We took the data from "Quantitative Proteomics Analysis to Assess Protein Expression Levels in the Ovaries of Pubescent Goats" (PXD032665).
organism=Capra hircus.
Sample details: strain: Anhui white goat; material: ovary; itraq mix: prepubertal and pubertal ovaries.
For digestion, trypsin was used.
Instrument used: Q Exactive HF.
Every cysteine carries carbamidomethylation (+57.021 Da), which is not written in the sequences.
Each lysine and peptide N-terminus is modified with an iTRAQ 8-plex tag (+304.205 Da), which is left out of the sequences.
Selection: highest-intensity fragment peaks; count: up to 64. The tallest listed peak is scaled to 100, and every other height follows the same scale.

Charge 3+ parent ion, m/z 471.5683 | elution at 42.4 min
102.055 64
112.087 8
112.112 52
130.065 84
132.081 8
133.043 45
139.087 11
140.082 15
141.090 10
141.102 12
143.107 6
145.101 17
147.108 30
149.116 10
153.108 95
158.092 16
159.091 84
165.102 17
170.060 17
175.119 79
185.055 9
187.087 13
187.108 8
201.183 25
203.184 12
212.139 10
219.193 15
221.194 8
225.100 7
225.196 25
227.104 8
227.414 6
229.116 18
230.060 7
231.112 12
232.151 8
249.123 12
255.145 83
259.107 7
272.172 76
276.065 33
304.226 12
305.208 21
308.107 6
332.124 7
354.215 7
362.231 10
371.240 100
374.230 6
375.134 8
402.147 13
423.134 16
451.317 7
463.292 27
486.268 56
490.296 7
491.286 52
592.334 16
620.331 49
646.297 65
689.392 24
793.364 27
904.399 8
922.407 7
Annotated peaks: {"175.119": "y1+ +R", "272.172": "y2+ +P", "371.240": "y3+ +V", "486.268": "y4+ +D", "646.297": "y5+ +C", "793.364": "y6+ +F", "922.407": "y7+ +E", "491.286": "b1+ +W", "620.331": "b2+ +E", "158.092": "y1-NH3+", "255.145": "y2-NH3+", "354.215": "y3-NH3+", "904.399": "y7-H2O+", "463.292": "a1+", "592.334": "a2+", "276.065": "int(CD)", "308.107": "int(FC)", "375.134": "int(CDV)", "423.134": "int(FCD)", "102.055": "Imm-E", "112.087": "Imm-R-NH3", "133.043": "Imm-C(cam)", "159.091": "Imm-W"}
Plausible peptides: {"WEFCDVPR": "secure"}
Error: -2.2 ppm
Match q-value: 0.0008
Taxon: Capra hircus
Observed mass: 1411.683 Da